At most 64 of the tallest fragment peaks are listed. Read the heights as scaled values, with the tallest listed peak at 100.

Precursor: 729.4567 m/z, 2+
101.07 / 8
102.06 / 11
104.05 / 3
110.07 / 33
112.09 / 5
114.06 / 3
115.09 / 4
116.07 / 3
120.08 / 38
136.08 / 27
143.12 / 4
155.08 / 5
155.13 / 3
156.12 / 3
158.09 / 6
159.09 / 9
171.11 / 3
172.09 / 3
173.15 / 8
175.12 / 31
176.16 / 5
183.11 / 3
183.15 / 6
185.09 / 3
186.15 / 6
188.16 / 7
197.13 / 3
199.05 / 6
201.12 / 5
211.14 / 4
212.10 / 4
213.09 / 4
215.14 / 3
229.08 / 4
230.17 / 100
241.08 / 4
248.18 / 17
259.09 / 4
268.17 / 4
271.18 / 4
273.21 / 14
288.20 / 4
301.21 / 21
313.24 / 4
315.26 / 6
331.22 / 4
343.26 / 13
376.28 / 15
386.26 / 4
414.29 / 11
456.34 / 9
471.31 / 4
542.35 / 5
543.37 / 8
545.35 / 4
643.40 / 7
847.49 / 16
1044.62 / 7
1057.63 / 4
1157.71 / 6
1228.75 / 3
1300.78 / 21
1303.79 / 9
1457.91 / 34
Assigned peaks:
* 175.12 = y1 +R
* 288.20 = y2 +L
* 1044.62 = y10
* 1157.71 = y11 +L
* 301.21 = b1 +(+229.16)-A
* 414.29 = b2 +L
* 471.31 = b3 +G
* 542.35 = b4 +A
* 643.40 = b5 +T
* 847.49 = b7 +FG
* 1057.63 = b9 +PL
* 158.09 = y1-NH3
* 271.18 = y2-NH3
* 273.21 = a1
* 1457.91 = parent
* 268.17 = internal GPL
* 112.09 = immonium R-NH3
* 120.08 = immonium F
* 230.17 = tag ion
Peptide matches:
#1 (+229.16)-ALGATFGPLLLR [0.99]
Modifications: a TMT 6/10/11-plex tag on the N-terminus; Molecular formula: C66[13C]4H117N16[15N]O16; Precursor error: +1.4 ppm; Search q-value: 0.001; Neutral mass: 1456.899 Da; Residues whose order the peaks leave open: F6-G7, P8-L9

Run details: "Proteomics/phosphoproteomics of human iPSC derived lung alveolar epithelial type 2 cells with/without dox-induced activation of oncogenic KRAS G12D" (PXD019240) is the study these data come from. The sample material stems from Homo sapiens. Experimental condition: strain: iPSC line with NKX2-1 GFP and SFTPC tdTomato reporters; material: iPSC-derived alveolar epithelial type 2 cells; genotype: doxycycline-inducible KRAS G12D in AAVS1; extract: whole proteome; tmt mix: doxycycline vs vehicle. enzyme=trypsin. The data come from Q Exactive HF-X. Fragment peaks have been charge-reduced to 1+ wherever their charge could be determined.